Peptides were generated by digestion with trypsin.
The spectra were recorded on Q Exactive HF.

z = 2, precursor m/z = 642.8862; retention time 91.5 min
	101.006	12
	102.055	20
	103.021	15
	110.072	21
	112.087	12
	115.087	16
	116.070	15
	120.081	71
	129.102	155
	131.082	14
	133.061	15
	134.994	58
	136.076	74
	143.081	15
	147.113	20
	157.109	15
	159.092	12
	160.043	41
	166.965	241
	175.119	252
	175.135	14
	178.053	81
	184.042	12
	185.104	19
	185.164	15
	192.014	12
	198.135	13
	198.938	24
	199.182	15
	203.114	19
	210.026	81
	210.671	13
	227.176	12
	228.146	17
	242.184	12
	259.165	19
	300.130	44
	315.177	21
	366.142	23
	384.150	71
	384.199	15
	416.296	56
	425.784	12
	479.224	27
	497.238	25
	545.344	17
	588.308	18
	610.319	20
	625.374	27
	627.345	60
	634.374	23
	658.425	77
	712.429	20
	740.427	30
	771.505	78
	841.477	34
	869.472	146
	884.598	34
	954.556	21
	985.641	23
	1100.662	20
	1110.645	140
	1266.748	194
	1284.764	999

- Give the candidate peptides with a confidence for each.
  (+27.99)-RDTLLLELKR
ID confidence: 90%

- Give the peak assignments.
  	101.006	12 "?"
	102.055	20 "imm. E"
	103.021	15 "?"
	110.072	21 "?"
	112.087	12 "imm. R-NH3"
	115.087	16 "?"
	116.070	15 "?"
	120.081	71 "?"
	129.102	155 "?"
	131.082	14 "?"
	133.061	15 "?"
	134.994	58 "?"
	136.076	74 "?"
	143.081	15 "?"
	147.113	20 "?"
	157.109	15 "a1"
	159.092	12 "?"
	160.043	41 "?"
	166.965	241 "?"
	175.119	252 "y1"
	175.135	14 "?"
	178.053	81 "?"
	184.042	12 "?"
	185.104	19 "b1"
	185.164	15 "?"
	192.014	12 "?"
	198.135	13 "?"
	198.938	24 "?"
	199.182	15 "?"
	203.114	19 "?"
	210.026	81 "?"
	210.671	13 "?"
	227.176	12 "?"
	228.146	17 "?"
	242.184	12 "?"
	259.165	19 "?"
	300.130	44 "b2"
	315.177	21 "?"
	366.142	23 "?"
	384.150	71 "b3-NH3"
	384.199	15 "?"
	416.296	56 "y3"
	425.784	12 "?"
	479.224	27 "?"
	497.238	25 "b4-NH3"
	545.344	17 "y4"
	588.308	18 "?"
	610.319	20 "b5-NH3"
	625.374	27 "?"
	627.345	60 "b5"
	634.374	23 "precursor-NH3++"
	658.425	77 "y5"
	712.429	20 "?"
	740.427	30 "b6"
	771.505	78 "y6"
	841.477	34 "a7"
	869.472	146 "b7"
	884.598	34 "y7"
	954.556	21 "?"
	985.641	23 "y8"
	1100.662	20 "y9"
	1110.645	140 "b9"
	1266.748	194 "?"
	1284.764	999 "precursor"

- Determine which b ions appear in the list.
  b1, b2, b5, b6, b7 and b9.

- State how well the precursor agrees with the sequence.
  The theoretical m/z is 642.8853, which gives an error of +1.3 ppm.

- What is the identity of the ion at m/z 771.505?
  m/z 771.505 is identified as y6, representing the last 6 residues (LLELKR), charge 1+.